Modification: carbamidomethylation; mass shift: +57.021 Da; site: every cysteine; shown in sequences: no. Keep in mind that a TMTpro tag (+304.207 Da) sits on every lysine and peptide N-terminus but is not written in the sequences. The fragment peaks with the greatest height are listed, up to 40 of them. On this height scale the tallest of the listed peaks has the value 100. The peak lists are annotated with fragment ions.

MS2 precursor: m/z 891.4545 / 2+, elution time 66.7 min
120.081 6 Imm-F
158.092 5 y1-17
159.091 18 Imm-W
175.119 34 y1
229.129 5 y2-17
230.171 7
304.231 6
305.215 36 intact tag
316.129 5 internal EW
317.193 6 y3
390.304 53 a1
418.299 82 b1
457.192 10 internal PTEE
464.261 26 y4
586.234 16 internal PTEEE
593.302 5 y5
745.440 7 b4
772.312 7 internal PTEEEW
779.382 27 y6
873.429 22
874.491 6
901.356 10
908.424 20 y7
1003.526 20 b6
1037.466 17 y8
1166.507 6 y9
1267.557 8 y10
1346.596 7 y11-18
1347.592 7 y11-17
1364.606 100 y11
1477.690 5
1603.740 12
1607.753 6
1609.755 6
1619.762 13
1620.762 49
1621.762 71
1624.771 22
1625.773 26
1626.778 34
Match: LPTEEEWEFAAR
Estimated confidence: secure, 99%
Calculated mass: 1780.8957 Da; Precursor mass error: -0.7 ppm; Bonds covered: 10 of 11; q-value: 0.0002; Species: Homo sapiens; Order not fixed by the main ion series: none

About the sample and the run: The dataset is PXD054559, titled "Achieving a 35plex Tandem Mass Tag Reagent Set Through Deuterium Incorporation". The sample was taken from Homo sapiens. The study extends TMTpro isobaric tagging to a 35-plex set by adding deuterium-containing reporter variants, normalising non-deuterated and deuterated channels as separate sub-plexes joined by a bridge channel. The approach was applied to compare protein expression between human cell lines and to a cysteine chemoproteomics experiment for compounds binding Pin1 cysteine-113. Conditions of this sample: material: cells. The digestion used trypsin. The fragments were produced by HCD.